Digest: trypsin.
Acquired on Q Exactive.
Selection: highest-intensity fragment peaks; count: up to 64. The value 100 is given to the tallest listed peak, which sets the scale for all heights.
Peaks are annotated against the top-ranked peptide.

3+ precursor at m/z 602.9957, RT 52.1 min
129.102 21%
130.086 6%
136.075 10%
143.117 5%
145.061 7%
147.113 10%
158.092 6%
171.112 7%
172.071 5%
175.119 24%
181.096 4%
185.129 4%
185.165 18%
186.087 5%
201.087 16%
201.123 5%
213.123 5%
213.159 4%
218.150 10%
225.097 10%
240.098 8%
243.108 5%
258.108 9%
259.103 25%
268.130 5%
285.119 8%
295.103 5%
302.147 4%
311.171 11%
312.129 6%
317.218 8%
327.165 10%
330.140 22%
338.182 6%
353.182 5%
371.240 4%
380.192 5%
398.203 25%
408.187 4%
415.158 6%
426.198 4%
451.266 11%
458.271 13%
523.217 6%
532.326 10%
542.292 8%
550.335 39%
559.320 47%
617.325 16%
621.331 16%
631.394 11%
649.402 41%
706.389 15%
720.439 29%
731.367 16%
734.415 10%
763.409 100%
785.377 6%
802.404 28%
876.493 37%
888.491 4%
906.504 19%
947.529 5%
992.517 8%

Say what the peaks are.
* 147.113 = y1 +K
* 218.150 = y2 +A
* 317.218 = y3 +V
* 617.325 = y6 +GNE
* 731.367 = y7 +N
* 802.404 = y8 +A
* 225.097 = b2 +HS
* 338.182 = b3 +I
* 451.266 = b4 +I
* 550.335 = b5 +V
* 649.402 = b6 +V
* 720.439 = b7 +A
* 906.504 = b9 +EG
* 129.102 = y1-H2O
* 130.086 = y1-NH3
* 201.123 = y2-NH3
* 542.292 = y5-H2O
* 785.377 = y8-NH3
* 532.326 = b5-H2O
* 631.394 = b6-H2O
* 888.491 = b9-H2O
* 240.098 = AEG-H2O internal
* 243.108 = ANG internal
* 258.108 = AEG internal
* 415.158 = NGNE internal

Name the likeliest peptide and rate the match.
HSIIVVAEGVANGNEVAK
P(correct): 99%
Alternatives: none found
Probable second peptide in the scan: SGNALGFPTSVR, 2+, precursor 603.32. Ions: b2 145.061, y1 175.119, b3 259.103, b4 330.140, y5 559.320, y6 706.389, y7 763.409, y8 876.493, y9 947.529